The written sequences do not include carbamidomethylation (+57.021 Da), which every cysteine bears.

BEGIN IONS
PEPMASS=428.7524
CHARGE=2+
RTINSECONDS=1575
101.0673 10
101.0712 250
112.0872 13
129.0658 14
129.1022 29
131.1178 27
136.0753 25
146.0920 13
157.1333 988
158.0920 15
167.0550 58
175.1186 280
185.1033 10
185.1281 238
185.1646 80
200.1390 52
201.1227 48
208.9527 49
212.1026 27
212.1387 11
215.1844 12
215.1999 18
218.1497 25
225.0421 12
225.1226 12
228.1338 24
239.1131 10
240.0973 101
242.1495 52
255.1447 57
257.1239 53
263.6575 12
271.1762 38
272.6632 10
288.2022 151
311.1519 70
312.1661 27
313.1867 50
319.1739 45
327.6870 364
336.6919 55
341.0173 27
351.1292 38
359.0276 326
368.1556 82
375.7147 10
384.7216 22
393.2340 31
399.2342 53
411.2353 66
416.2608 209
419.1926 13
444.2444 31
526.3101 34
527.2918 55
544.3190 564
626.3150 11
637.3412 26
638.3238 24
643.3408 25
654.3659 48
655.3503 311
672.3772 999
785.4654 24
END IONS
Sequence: ALQQQLR, 0.99
Modifications: none; Chemical formula: C36H65N13O11; Theoretical neutral mass: 855.4926 Da; Precursor mass error: -2.8 ppm; Matched intensity: 70%; Bonds covered: 6 of 6; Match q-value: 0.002; Protein's organism: Mus musculus; Measured neutral mass: 855.490 Da
Assignments: {"175.1186": "y1+", "288.2022": "y2+", "416.2608": "y3+", "544.3190": "y4+", "272.6632": "y4++", "672.3772": "y5+", "336.6919": "y5++", "785.4654": "y6+", "393.2340": "y6++", "185.1281": "b2+", "313.1867": "b3+", "158.0920": "y1-NH3+", "271.1762": "y2-NH3+", "399.2342": "y3-NH3+", "526.3101": "y4-H2O+", "527.2918": "y4-NH3+", "655.3503": "y5-NH3+", "384.7216": "y6-NH3++", "157.1333": "a2+", "242.1495": "int LQ", "257.1239": "int QQ", "101.0712": "Q immonium", "112.0872": "R-NH3 immonium"}

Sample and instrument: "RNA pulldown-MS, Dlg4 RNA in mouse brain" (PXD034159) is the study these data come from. The biological source of the sample is Mus musculus. The sample: material: brain lysate; extract: RNA pulldown eluate (biotin elution). The peptides result from digestion with trypsin. Data acquired on Q Exactive HF.